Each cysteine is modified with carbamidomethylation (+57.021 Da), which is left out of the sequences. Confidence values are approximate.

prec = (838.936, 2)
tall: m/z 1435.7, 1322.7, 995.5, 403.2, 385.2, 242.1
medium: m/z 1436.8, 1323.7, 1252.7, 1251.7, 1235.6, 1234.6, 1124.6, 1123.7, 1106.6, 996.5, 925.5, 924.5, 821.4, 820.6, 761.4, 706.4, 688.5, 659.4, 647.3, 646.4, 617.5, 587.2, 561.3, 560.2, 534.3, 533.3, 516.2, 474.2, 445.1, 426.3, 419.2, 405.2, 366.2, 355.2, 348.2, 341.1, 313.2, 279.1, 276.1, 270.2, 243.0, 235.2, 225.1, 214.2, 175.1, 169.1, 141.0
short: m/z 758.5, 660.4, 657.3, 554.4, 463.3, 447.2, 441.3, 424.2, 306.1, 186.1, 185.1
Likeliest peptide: LQLAQQAYDIQETR, probability 99%
Modifications: none | Calculated mass: 1675.8529 Da | Explained intensity: 51% | Bonds covered: 12 of 13 | Protein match: Uncharacterized protein (Tb04.2L9.400, Q581V3) | Position in protein: 231-244 | Organism: Trypanosoma brucei | Neutral mass: 1675.857 Da
Peak labels: y_1 (175.1); a_2 (214.2); b_2-NH3 (225.1); b_2 (242.1); y_2 (276.1); b_3 (355.2); y_3 (405.2); b_4 (426.3); y_4-NH3 (516.2); y_4 (533.3); b_5 (554.4); y_5 (646.4); y_5 M+1 (647.3); y_6 (761.4); y_7 (924.5); y_7 M+1 (925.5); y_8 (995.5); y_8 M+1 (996.5); y_9-NH3 (1106.6); y_9 (1123.7); y_9 M+1 (1124.6); y_10-NH3 (1234.6); y_10-NH3 M+1 (1235.6); y_10 (1251.7); y_10 M+1 (1252.7); y_11 (1322.7); y_11 M+1 (1323.7); y_12 (1435.7); y_12 M+1 (1436.8)

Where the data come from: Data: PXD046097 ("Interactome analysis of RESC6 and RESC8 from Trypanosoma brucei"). The biological source of the sample is Trypanosoma brucei. The sample: strain: procyclic form 29-13; material: mitochondrial extract; extract: streptavidin pulldown of biotinylated proteins; genotype: RESC6-TurboID, RESC14 RNAi. The peptides come from proteins digested with trypsin. Instrument: Orbitrap Fusion Lumos (fragmentation by HCD). Fragment masses are of low resolution, good to about 0.5 m/z.